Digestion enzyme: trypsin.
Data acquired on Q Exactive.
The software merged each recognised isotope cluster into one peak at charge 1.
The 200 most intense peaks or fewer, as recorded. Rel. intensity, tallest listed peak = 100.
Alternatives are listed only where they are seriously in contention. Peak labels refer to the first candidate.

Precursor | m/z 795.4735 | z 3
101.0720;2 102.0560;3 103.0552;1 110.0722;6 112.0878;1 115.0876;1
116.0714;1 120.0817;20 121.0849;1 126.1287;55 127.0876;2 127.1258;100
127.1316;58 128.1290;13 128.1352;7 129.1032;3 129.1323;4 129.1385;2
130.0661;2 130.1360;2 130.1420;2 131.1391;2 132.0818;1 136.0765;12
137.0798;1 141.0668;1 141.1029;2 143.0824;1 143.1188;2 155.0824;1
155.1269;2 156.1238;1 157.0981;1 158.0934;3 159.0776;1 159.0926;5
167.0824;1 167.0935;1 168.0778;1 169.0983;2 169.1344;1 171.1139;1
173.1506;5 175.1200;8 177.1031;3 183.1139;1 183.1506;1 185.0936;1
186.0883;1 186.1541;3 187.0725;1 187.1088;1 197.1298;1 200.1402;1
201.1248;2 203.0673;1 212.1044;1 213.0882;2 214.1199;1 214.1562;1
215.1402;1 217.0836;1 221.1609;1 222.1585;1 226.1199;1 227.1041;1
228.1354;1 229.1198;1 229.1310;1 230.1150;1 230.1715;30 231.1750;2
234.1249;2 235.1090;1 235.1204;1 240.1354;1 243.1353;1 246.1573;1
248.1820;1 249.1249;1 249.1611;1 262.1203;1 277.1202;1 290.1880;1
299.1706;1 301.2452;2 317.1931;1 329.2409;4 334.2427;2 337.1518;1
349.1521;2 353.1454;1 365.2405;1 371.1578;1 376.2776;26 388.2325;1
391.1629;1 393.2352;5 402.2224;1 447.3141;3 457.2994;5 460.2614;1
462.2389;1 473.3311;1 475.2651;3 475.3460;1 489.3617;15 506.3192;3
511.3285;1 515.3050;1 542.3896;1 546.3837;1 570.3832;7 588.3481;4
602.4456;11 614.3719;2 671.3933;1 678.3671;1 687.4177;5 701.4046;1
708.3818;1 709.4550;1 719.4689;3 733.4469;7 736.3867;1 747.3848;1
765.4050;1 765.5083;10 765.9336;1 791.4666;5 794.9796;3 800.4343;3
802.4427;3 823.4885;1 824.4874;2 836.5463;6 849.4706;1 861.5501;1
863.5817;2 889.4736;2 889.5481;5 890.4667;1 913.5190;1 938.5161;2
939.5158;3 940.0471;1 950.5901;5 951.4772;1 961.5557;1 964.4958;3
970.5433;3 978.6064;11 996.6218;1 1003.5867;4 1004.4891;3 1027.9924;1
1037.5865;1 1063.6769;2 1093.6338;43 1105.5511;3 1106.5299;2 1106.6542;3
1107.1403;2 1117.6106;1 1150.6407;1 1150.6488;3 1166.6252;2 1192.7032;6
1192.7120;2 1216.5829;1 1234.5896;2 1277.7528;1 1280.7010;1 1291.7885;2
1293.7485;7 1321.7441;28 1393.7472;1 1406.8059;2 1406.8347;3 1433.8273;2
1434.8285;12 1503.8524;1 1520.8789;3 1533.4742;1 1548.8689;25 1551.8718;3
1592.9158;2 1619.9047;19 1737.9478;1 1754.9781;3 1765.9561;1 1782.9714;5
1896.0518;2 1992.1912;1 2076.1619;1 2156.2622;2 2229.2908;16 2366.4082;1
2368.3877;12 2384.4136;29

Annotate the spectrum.
127.1258 [tag reporter] | 127.1316 [tag reporter] | 126.1287 [tag reporter] | 1093.6338 [b5] | 230.1715 [whole tag] | 2384.4136 [precursor] | 1321.7441 [b7] | 376.2776 [y1] | 1548.8689 [b9] | 1619.9047 [b10] | 489.3617 [y2] | 128.1290 [tag reporter] | 1434.8285 [b8] | 136.0765 [imm Y] | 602.4456 [y3] | 978.6064 [b4] | 765.5083 [y4] | 1293.7485 [a7] | 128.1352 [tag reporter] | 1192.7032 [b6] | 836.5463 [y5] | 950.5901 [y6] | 1782.9714 [b11] | 393.2352 [b1] | 129.1323 [tag reporter] | 1406.8347 [a8] | 1520.8789 [a9] | 158.0934 [internal NA-CO] | 506.3192 [b2] | 1754.9781 [a11] | 102.0560 [imm E] | 231.1750 [whole tag 13C] | 1063.6769 [y7] | 129.1385 [tag reporter] | 1291.7885 [y9] | 1192.7120 [y8] | 863.5817 [b3] | 131.1391 [tag reporter] | 201.1248 [internal VE-CO] | 130.1420 [tag reporter] | 1896.0518 [b12] | 349.1521 [internal NAY] | 1406.8059 [y10] | 130.1360 [tag reporter] | 365.2405 [a1] | 186.0883 [internal NA] | 228.1354 [internal LN] | 215.1402 [internal EL-CO] | 299.1706 [internal LNA] | 229.1198 [internal VE] | 1992.1912 [y13] | 701.4046 [internal IK(+229.16)DD] | 200.1402 [internal LN-CO] | 765.9336 [b9-H2O^2] | 243.1353 [internal EL] | 137.0798 [imm Y 13C] | 1765.9561 [b11-NH3] | 235.1090 [internal AY] | 462.2389 [internal LNAY] | 940.0471 [y12^2]

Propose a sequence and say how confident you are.
(+229.16)-YIK(+229.16)DDVELNAYLLK(+229.16) - confident, 99%